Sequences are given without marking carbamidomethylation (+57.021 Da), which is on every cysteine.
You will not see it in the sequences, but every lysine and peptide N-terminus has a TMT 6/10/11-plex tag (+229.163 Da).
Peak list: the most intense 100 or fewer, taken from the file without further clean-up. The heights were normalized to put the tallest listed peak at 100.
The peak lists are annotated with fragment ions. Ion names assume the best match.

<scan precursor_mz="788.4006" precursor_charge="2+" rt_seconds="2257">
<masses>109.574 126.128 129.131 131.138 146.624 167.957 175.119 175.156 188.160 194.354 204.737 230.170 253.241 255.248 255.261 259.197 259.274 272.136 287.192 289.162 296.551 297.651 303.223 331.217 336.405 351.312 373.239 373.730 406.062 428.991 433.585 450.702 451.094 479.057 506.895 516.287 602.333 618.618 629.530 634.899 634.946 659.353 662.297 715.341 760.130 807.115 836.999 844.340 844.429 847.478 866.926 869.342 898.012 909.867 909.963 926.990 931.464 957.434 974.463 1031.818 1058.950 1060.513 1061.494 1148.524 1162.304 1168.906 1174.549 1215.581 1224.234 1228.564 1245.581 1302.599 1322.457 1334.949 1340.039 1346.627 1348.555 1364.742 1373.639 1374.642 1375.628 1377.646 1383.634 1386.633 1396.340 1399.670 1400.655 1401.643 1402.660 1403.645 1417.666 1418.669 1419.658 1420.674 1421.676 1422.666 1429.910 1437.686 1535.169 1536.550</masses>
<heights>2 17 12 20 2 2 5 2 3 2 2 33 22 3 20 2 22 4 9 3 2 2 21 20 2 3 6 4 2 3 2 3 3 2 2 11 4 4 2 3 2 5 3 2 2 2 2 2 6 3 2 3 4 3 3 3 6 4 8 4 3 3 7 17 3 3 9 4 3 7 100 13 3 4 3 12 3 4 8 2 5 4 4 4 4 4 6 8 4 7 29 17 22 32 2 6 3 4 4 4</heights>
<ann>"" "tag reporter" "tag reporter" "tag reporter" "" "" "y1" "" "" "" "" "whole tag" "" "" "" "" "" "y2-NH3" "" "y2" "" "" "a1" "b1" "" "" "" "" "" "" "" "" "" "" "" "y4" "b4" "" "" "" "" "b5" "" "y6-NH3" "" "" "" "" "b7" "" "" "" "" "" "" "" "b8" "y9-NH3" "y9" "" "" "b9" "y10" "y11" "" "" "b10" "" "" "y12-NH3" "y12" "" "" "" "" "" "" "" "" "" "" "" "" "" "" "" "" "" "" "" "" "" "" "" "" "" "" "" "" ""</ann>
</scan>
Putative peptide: TPSSGGQSENINR
Certainty: almost certain, 99%
PTMs: only the fixed ones | Theoretical neutral mass: 1574.7852 Da | Precursor error: +0.9 ppm | Matched intensity: 44% | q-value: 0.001 | From protein: Hemicentin (MGAL_10B052986, A0A8B6GHQ6) | Observed mass: 1574.787 Da

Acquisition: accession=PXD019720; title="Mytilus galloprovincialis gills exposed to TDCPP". organism=Mytilus galloprovincialis. For digestion, trypsin was used. MS used: LTQ Orbitrap Elite.